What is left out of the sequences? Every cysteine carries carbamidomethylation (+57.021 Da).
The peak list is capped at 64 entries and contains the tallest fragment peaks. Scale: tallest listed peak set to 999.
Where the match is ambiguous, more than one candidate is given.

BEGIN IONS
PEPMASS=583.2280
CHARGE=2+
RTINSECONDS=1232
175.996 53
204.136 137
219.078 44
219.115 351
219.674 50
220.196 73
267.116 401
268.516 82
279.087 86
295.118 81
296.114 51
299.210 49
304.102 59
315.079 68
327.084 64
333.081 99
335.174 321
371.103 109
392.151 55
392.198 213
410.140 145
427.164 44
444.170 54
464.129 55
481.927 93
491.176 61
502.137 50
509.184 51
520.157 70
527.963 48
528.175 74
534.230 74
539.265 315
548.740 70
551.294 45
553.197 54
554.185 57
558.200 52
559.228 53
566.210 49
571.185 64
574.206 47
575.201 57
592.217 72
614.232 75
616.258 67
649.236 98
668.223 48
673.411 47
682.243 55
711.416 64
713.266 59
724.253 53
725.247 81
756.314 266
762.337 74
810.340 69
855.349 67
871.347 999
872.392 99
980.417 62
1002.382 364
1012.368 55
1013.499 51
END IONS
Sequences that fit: {"YMDGCFGMGK": "confident"}
PTMs: only the fixed ones; Formula: C49H72N12O15S3; Calculated monoisotopic mass: 1164.4402 Da; Mass error: +1.0 ppm; Explained intensity: 47%; Bond coverage: 7 of 9; Observed mass: 1164.441 Da
Assignments: y(2) = 204.14; a(2) = 267.12; y(3) = 335.17; y(4) = 392.20; b(3) = 410.14; y(8)-H2O++ = 427.16; internal-MDGC = 464.13; y(5) = 539.27; y(7) = 756.31; y(8) = 871.35; y(9) = 1002.38

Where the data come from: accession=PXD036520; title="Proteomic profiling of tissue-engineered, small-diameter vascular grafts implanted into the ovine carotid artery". Sample source (organism): Ovis aries. enzyme=trypsin. Mass spectrometer: timsTOF Pro.